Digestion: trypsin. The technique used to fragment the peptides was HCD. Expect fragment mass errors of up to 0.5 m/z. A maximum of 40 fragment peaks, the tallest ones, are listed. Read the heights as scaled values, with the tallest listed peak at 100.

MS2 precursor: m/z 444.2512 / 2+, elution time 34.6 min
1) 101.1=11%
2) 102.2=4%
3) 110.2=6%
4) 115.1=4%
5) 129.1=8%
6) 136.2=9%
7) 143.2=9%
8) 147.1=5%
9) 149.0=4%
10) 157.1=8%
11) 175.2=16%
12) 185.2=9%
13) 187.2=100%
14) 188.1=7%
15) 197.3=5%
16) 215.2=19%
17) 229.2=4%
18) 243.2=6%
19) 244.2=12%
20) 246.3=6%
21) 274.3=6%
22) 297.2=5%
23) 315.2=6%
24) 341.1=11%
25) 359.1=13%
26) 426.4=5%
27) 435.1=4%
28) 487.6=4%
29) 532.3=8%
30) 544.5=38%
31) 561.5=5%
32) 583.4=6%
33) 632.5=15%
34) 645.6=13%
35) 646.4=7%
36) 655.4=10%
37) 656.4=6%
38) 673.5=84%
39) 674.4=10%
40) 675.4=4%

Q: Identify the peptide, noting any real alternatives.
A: TLEGQLAR
Est. probability: 99%

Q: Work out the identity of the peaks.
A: y1 at 175.2; y2 at 246.3; y3 at 359.1; y4(2+) at 244.2; y5 at 544.5; y6 at 673.5; b2 at 215.2; y1-H2O at 157.1; y2-NH3 at 229.2; y6-H2O at 655.4; b2-H2O at 197.3; a2 at 187.2; y6 iso1 at 674.4

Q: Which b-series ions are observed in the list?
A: b2.

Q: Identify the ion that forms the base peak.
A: That peak, m/z 187.2, is a2: the first 2 residues (TL), charge 1+, minus CO.